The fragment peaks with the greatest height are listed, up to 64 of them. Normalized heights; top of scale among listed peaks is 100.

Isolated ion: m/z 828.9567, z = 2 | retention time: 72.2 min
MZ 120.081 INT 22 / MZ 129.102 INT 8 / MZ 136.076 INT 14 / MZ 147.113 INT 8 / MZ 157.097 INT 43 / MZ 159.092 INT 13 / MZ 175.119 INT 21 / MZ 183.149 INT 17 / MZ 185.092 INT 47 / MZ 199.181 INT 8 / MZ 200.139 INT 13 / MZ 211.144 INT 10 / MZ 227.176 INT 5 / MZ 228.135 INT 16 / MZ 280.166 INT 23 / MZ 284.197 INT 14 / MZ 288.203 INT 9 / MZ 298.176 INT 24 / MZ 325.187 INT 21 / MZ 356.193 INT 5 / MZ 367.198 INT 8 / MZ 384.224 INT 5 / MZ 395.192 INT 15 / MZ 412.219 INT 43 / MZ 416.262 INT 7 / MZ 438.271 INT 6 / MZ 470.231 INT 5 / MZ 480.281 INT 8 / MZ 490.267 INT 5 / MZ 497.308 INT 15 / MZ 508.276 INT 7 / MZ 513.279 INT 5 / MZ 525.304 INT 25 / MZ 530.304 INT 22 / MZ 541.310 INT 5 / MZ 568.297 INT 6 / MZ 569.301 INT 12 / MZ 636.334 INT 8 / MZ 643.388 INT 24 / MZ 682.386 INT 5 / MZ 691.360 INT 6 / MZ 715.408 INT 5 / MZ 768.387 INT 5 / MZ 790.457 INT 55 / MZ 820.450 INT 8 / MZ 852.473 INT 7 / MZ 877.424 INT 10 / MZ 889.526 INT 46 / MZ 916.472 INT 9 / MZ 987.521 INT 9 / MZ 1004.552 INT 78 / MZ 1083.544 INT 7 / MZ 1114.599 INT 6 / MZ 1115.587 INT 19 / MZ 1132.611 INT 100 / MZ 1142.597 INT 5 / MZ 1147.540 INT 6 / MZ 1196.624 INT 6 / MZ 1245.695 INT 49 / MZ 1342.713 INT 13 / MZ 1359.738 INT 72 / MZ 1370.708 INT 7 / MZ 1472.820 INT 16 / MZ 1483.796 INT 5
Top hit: SPINLQDVFLNQIR - 0.99
Modifications: none; Precursor mass error: -0.4 ppm; Share of listed intensity explained: 83%; Source protein: RNA-binding protein Hfq (hfq, A0A857DI94); Protein positions: 4-17; Organism: Dehalobacter restrictus; Measured neutral mass: 1655.899 Da
Fragment matches:
m/z 120.081: immonium F
m/z 157.097: a2
m/z 175.119: y1
m/z 183.149: int PI-CO
m/z 185.092: b2
m/z 200.139: int IN-CO
m/z 211.144: int PI
m/z 228.135: int IN
m/z 280.166: b3-H2O
m/z 288.203: y2
m/z 298.176: b3
m/z 325.187: int PIN
m/z 356.193: int NLQ
m/z 384.224: a4
m/z 395.192: b4-NH3
m/z 412.219: b4
m/z 416.262: y3
m/z 438.271: int PINL
m/z 497.308: a5
m/z 508.276: b5-NH3
m/z 513.279: y4-NH3
m/z 525.304: b5
m/z 530.304: y4
m/z 636.334: b6-NH3
m/z 643.388: y5
m/z 768.387: b7
m/z 790.457: y6
m/z 820.450: prec-NH3²⁺
m/z 889.526: y7
m/z 987.521: y8-NH3
m/z 1004.552: y8
m/z 1114.599: y9-H2O
m/z 1115.587: y9-NH3
m/z 1132.611: y9
m/z 1245.695: y10
m/z 1342.713: y11-NH3
m/z 1359.738: y11
m/z 1472.820: y12

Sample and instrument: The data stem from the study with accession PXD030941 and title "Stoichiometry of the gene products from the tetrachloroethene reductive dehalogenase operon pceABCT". The sample originates from Dehalobacter restrictus. Enzymatic digestion was performed using trypsin. Measured on Orbitrap Exploris 480 (HCD).